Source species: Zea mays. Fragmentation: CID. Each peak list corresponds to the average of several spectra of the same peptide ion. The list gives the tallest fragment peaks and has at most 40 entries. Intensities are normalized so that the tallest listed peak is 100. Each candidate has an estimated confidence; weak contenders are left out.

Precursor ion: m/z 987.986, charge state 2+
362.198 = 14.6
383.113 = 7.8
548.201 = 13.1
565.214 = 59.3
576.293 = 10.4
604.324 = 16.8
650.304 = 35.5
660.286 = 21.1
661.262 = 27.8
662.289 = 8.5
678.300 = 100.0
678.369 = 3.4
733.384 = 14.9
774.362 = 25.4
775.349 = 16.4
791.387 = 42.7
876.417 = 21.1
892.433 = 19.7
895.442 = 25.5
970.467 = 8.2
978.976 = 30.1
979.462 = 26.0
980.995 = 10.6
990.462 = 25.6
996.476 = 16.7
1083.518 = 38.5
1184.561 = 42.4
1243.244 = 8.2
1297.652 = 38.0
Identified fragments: {"678.300": "b6", "565.214": "b5", "791.387": "b7", "1184.561": "y11", "1083.518": "y10", "1297.652": "y12", "650.304": "a6", "978.976": "precursor-H2O^2", "979.462": "b9", "895.442": "y8", "774.362": "b7-NH3", "660.286": "b6-H2O", "892.433": "b8", "604.324": "y6", "996.476": "y9", "362.198": "y4", "548.201": "b5-NH3"}
Likeliest peptide: NTSDFIITSTYQEIAGSK
How sure: 0.90
Matched intensity: 78%